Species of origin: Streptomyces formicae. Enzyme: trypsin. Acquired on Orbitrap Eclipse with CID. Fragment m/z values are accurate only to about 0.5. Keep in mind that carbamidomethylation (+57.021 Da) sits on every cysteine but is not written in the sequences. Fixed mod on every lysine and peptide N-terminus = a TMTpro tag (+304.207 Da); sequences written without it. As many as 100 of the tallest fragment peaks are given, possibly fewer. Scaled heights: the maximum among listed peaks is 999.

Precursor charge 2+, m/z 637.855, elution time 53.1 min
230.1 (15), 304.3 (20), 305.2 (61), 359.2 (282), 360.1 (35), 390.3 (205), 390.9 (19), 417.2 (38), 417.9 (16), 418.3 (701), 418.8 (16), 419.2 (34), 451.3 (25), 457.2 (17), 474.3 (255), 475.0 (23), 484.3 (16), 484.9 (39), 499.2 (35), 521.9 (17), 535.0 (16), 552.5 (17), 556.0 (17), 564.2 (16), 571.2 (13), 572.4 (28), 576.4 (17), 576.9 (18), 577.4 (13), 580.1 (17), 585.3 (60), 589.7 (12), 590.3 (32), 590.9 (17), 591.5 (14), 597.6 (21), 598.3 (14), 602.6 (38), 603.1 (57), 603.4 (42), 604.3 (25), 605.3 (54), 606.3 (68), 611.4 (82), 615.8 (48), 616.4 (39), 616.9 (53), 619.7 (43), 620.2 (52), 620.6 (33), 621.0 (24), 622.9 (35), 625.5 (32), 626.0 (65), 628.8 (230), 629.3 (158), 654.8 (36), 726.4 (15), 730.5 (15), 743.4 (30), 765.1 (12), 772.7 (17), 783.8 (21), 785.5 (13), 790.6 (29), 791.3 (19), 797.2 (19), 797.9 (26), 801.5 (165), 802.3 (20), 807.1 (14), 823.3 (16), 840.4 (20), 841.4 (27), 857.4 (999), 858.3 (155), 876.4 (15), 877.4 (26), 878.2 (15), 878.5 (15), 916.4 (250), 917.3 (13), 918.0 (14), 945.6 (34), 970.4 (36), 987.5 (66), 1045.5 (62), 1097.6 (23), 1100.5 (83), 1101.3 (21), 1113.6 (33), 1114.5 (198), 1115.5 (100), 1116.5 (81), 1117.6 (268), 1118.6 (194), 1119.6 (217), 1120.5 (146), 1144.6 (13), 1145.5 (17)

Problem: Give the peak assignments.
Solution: 359.2 (y3), 474.3 (y4), 857.4 (y8), 418.3 (b1), 572.4 (b3), 801.5 (b5), 916.4 (b6), 987.5 (b7), 1100.5 (b8), 743.4 (y7-NH3), 970.4 (b7-NH3), 390.3 (a1), 628.8 (precursor-H2O 2+), 360.1 (y3 iso1), 802.3 (b5 iso1), 858.3 (y8 iso1), 917.3 (b6 iso1)

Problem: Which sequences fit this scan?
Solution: IPGNDDAIR [99%]

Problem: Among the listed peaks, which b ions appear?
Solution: b1, b3, b5, b6, b7 and b8.

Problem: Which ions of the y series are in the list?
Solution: y3, y4 and y8.

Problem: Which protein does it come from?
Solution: Small ribosomal subunit protein uS2 (rpsB, A0A291QG86), residues 201 to 209.